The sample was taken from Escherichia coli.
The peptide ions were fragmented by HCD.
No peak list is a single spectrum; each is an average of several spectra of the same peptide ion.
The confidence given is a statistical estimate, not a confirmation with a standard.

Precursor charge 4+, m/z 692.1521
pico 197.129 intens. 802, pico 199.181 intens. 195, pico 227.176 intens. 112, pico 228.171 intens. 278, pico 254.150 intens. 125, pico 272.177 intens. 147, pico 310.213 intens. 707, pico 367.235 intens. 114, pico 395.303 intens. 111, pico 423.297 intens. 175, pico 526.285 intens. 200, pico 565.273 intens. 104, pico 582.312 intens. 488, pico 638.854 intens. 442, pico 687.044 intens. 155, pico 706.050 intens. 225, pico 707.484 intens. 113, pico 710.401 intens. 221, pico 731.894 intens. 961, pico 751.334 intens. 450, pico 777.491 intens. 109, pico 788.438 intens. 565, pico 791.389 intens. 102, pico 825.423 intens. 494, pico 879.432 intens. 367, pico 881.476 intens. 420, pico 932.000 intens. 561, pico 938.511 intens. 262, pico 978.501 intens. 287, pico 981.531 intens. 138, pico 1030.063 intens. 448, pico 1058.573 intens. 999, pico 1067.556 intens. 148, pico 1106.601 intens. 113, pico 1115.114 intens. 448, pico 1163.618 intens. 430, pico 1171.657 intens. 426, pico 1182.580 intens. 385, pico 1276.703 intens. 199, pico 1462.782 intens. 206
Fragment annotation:
y4: 565.27
y6: 751.33
y7: 879.43
y8: 978.50
y9: 1106.60
y10: 1163.62
y10^2: 582.31
y11: 1276.70
y11^2: 638.85
y12: 1462.78
y12^2: 731.89
y13^2: 788.44
y14^2: 881.48
y15^2: 932.00
y16^2: 981.53
y17^2: 1030.06
y17^3: 687.04
y18^2: 1058.57
y18^3: 706.05
y19^2: 1115.11
y20^2: 1171.66
b2: 228.17
b7: 707.48
internal PV: 197.13
internal LL-CO: 199.18
internal LL: 227.18
internal GPV: 254.15
internal PVL: 310.21
internal LGPV: 367.24
internal PVLL: 423.30
Leading candidate: VKPVLLGPVTWLWLGKVKGEQFDR
P(correct): 0.99
PTMs: none; Chemical formula: C133H209N33O31; Source protein: 5-methyltetrahydropteroyltriglutamate--homocysteine methyltransferase (metE, P25665); Protein's organism: Escherichia coli